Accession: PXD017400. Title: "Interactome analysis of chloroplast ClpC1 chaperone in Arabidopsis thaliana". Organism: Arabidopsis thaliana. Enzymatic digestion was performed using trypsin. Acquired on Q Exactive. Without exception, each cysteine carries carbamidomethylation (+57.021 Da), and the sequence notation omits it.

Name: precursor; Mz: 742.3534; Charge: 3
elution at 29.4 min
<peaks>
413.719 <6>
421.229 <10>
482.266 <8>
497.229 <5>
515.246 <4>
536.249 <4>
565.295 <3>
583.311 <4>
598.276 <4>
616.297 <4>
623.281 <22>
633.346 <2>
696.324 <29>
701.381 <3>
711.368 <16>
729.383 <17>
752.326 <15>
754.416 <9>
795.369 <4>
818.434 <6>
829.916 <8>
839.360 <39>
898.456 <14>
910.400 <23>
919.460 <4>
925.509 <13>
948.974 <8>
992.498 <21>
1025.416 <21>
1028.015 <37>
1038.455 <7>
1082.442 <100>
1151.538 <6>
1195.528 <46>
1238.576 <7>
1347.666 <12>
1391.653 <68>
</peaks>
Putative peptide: unknown
Measured neutral mass: 2224.038 Da